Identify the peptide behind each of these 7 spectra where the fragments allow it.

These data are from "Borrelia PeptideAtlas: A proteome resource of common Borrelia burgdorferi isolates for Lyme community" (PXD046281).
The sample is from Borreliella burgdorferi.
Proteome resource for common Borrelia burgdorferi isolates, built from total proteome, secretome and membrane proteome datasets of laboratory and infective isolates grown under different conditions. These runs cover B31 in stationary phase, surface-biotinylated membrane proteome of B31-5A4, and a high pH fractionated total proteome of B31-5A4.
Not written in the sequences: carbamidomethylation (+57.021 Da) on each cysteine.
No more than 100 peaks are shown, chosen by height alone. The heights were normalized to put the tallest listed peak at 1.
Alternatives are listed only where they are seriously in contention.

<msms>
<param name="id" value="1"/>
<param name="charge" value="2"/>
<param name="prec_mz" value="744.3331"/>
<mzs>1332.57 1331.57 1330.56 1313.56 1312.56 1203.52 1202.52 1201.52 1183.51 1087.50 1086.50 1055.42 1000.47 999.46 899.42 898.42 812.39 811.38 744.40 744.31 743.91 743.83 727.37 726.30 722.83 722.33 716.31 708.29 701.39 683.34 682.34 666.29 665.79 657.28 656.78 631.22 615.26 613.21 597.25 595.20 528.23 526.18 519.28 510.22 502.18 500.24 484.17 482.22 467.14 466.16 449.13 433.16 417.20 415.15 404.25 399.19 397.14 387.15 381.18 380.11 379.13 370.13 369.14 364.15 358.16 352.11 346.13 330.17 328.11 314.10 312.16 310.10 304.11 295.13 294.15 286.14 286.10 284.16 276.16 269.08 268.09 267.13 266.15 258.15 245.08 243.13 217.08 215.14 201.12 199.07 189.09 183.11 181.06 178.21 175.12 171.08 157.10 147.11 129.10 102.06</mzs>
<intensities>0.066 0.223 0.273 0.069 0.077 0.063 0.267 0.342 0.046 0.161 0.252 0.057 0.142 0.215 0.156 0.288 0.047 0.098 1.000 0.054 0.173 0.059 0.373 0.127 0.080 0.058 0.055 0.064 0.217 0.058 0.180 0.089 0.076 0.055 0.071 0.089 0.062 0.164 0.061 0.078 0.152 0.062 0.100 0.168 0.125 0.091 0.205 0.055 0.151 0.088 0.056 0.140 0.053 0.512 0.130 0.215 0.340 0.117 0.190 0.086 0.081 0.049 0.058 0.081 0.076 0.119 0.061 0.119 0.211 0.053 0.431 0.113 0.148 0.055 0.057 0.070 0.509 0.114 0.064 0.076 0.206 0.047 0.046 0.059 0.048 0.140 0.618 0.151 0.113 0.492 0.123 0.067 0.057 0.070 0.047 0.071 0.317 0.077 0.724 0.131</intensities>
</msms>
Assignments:
147.11	y(1)
276.16	y(2)
404.25	y(3)
519.28	y(4)
682.34	y(5)
811.38	y(6)
898.42	y(7)
999.46	y(8)
500.24	y(8)(2+)
1086.50	y(9)
1201.52	y(10)
1330.56	y(11)
665.79	y(11)(2+)
129.10	y(1)-H2O
258.15	y(2)-H2O
1183.51	y(10)-H2O
1312.56	y(11)-H2O
656.78	y(11)-H2O(2+)
267.13	b(2)-H2O
286.10	DST-H2O internal
304.11	DST internal
433.16	EDST internal
102.06	imm(E)
657.28	y(11)-H2O(2+)+i
666.29	y(11)(2+)+i
683.34	y(5)+i
812.39	y(6)+i
899.42	y(7)+i
1000.47	y(8)+i
1087.50	y(9)+i
1202.52	y(10)+i
1203.52	y(10)+2i
1313.56	y(11)-H2O+i
1331.57	y(11)+i
1332.57	y(11)+2i
Candidates, best first:
- [+42.0106]-IEDSTSEYDKEK at M+2 [confident, 99%]
Modifications: acetylation on the N-terminus | Calculated monoisotopic mass: 1484.6518 Da

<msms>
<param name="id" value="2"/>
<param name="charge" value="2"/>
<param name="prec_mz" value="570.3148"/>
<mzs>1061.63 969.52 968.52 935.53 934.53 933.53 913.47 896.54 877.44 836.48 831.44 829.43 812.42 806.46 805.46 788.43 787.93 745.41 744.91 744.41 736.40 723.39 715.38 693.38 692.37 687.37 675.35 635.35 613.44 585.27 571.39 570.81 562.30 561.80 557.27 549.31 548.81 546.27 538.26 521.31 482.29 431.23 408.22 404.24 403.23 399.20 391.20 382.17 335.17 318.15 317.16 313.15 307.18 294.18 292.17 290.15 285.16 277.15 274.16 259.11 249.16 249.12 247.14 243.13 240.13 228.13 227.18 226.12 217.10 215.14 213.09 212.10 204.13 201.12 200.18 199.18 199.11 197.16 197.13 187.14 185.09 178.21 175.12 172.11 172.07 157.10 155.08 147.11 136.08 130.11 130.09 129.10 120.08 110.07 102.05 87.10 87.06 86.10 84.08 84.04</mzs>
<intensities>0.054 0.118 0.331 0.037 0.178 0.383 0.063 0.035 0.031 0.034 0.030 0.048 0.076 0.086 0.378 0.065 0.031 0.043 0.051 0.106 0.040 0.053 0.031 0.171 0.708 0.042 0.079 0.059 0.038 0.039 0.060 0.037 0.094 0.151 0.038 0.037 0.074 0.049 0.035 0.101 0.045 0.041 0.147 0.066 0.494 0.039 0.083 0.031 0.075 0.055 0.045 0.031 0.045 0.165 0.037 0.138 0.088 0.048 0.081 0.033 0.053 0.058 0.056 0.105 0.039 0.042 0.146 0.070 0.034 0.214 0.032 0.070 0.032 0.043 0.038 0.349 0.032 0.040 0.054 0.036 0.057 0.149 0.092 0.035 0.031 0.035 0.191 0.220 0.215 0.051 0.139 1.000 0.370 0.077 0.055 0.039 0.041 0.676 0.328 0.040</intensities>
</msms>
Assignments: no assignments
Candidates, best first: no confident match

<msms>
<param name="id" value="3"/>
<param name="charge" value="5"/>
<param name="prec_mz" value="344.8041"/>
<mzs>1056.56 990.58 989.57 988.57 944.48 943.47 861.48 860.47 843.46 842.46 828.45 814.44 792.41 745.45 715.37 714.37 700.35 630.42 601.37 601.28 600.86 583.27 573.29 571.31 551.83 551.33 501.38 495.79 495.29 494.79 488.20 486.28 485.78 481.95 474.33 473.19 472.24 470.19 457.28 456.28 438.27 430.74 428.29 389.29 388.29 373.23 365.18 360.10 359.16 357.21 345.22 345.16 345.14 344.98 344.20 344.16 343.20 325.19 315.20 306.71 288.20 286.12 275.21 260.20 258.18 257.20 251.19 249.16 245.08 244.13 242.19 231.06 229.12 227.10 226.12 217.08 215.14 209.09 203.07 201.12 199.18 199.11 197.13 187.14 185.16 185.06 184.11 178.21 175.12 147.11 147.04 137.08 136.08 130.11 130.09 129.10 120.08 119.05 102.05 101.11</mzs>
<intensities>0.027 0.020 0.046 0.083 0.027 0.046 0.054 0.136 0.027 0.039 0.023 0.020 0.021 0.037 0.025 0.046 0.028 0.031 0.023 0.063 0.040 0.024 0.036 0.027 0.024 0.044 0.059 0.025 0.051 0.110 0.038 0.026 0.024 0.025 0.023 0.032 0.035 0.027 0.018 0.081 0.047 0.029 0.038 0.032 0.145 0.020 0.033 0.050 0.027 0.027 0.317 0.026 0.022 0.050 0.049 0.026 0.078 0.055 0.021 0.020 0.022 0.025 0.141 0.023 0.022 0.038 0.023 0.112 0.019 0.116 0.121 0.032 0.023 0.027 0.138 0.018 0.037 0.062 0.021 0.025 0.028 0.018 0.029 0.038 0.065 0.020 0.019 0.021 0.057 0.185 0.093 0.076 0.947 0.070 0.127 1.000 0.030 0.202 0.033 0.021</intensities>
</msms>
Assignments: no assignments
Candidates, best first: unassigned

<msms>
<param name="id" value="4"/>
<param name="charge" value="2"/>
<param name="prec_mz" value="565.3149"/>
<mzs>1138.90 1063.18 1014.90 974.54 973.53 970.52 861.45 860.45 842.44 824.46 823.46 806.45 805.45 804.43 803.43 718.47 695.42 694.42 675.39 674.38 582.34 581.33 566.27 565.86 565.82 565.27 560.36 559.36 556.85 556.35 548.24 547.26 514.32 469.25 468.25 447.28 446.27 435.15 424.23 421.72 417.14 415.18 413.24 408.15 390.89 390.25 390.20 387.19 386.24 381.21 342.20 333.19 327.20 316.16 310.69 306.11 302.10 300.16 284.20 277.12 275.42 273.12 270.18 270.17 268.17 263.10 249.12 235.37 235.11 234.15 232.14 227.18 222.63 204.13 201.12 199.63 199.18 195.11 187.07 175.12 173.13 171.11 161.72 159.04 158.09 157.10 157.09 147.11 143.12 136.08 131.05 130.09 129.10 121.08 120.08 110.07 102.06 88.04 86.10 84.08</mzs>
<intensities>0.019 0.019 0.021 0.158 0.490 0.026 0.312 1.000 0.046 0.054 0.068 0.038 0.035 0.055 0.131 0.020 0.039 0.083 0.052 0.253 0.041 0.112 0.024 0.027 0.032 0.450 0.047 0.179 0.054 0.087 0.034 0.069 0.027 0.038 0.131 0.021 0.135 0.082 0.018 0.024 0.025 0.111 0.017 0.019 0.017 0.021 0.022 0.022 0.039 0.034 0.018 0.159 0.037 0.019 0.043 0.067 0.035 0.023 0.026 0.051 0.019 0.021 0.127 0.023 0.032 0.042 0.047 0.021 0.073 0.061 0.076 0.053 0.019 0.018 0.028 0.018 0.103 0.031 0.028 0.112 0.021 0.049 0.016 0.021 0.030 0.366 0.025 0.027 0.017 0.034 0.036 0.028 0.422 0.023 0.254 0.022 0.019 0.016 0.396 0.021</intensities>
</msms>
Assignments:
175.12	y(1)
232.14	y(2)
333.19	y(3)
446.27	y(4)
559.36	y(5)
674.38	y(6)
803.43	y(7)
860.45	y(8)
973.53	y(9)
158.09	y(1)-NH3
316.16	y(3)-NH3
842.44	y(8)-H2O
421.72	y(8)-H2O(2+)
143.12	LG-CO internal
171.11	LG internal
187.07	GE internal
199.18	LI-CO internal
227.18	LI internal
300.16	LGE internal
302.10	GED internal
342.20	DLI internal
415.18	LGED internal
86.10	imm(L/I)
88.04	imm(D)
102.06	imm(E)
447.28	y(4)+i
560.36	y(5)+i
675.39	y(6)+i
804.43	y(7)+i
805.45	y(7)+2i
861.45	y(8)+i
974.54	y(9)+i
Candidates, best first:
- [+42.0106]-LLGEDLITGR at M+1 [probable, 90%]
Modifications: acetylation on the N-terminus | Calculated monoisotopic mass: 1127.6186 Da

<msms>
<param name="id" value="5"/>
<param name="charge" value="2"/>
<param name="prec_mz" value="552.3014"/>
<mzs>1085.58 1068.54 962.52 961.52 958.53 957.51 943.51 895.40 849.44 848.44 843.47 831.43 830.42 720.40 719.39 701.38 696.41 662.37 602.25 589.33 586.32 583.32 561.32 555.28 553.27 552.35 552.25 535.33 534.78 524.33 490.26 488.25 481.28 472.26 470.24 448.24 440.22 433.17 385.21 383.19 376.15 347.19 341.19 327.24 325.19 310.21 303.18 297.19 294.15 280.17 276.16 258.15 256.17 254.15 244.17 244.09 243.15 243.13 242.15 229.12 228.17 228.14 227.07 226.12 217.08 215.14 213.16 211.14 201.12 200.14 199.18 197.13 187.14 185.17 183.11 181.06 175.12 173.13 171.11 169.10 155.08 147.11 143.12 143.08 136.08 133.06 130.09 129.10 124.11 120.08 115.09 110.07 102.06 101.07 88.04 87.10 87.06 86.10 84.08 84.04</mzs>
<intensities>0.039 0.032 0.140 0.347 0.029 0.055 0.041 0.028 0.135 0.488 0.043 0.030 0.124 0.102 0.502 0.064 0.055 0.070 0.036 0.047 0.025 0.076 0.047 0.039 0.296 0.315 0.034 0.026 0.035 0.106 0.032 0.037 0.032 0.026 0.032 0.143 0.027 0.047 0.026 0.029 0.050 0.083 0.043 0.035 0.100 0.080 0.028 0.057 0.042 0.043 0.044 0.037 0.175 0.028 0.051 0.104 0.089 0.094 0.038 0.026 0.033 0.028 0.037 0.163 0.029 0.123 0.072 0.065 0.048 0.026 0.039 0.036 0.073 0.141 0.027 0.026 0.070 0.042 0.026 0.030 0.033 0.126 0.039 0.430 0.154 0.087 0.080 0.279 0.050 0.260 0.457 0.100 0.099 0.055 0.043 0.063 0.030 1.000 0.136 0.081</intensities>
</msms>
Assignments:
147.11	y(1)
276.16	y(2)
347.19	y(3)
448.24	y(4)
561.32	y(5)
662.37	y(6)
719.39	y(7)
848.44	y(8)
961.52	y(9)
129.10	y(1)-H2O
130.09	y(1)-NH3
258.15	y(2)-H2O
701.38	y(7)-H2O
830.42	y(8)-H2O
943.51	y(9)-H2O
472.26	y(9)-H2O(2+)
84.04	imm(E-H2O)
84.08	imm(K-NH3)
86.10	imm(L/I)
102.06	imm(E)
87.10	imm(L/I)+i
720.40	y(7)+i
831.43	y(8)-H2O+i
849.44	y(8)+i
962.52	y(9)+i
Candidates, best first:
- [+42.0106]-VLEGTLTAEK at M+1 [probable, 90%]
Modifications: acetylation on the N-terminus | Calculated monoisotopic mass: 1101.5918 Da | Source protein: Outer surface protein A (ospA, Q09087) | Residues: 166-175

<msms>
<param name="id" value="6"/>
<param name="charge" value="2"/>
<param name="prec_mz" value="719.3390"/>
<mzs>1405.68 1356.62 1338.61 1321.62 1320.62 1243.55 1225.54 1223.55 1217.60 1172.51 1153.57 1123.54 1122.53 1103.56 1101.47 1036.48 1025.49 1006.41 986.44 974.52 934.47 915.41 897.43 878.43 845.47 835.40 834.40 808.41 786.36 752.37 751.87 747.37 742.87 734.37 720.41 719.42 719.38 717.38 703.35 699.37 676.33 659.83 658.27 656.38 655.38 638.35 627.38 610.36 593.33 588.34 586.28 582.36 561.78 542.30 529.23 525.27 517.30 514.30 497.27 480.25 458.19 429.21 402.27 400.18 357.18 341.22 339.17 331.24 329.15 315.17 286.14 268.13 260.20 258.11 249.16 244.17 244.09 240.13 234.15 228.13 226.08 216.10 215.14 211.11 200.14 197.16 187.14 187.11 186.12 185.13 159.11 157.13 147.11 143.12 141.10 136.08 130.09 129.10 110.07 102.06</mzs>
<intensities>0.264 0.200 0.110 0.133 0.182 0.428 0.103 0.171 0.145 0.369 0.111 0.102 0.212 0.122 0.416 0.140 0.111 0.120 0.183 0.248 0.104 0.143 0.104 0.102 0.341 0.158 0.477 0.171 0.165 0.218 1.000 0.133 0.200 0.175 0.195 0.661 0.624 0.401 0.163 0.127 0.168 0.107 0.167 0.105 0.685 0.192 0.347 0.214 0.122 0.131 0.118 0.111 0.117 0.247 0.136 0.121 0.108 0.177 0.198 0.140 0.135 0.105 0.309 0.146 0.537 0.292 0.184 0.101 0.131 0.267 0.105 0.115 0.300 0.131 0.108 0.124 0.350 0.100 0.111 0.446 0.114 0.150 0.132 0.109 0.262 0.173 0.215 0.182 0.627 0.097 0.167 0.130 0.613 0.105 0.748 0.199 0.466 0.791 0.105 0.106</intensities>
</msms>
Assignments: no assignments
Candidates, best first: unidentified

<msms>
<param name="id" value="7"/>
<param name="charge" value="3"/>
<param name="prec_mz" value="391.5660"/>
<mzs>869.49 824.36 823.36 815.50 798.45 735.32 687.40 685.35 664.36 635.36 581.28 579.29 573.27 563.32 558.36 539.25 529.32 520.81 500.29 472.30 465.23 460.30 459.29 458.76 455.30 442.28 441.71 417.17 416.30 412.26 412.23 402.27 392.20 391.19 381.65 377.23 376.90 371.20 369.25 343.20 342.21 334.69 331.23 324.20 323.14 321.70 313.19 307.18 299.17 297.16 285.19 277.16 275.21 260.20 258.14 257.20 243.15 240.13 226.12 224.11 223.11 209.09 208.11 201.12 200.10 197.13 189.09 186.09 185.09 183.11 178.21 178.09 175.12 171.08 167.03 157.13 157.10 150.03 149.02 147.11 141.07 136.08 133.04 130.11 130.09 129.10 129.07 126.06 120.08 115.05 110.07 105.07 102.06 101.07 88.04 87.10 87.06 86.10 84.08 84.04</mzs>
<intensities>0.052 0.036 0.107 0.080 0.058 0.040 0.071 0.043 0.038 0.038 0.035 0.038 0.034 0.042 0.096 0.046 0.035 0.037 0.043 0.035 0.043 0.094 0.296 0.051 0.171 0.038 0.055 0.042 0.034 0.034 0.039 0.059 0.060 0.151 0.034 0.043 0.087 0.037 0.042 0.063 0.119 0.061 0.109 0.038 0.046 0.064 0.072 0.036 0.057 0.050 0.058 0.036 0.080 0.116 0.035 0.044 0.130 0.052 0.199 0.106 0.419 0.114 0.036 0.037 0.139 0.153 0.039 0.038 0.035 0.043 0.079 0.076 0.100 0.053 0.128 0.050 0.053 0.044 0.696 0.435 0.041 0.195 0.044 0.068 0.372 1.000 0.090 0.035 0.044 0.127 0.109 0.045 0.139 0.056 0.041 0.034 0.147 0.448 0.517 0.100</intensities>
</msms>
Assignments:
147.11	y(1)
260.20	y(2)
331.23	y(3)
402.27	y(4)
459.29	y(5)
558.36	y(6)
687.40	y(7)
815.50	y(8)
472.30	y(9)(2+)
529.32	y(10)(2+)
129.10	y(1)-H2O
130.09	y(1)-NH3
520.81	y(10)-NH3(2+)
200.10	a(2)
299.17	VGAA internal
313.19	GAAI internal
500.29	NKKE internal
84.04	imm(E-H2O)
84.08	imm(K-NH3)
86.10	imm(L/I)
87.06	imm(N)
102.06	imm(E)
87.10	imm(L/I)+i
130.11	y(1)-H2O+i
460.30	y(5)+i
Candidates, best first:
- [+42.0106]-ANKKEVGAAIK at M+2 [likely, 80%]
- [+42.0106]-AN[+0.9840]KKEVGAAIK at M+1 [unlikely, 5%]
A deamidated peptide is hard to tell from a heavier isotope of the unmodified one.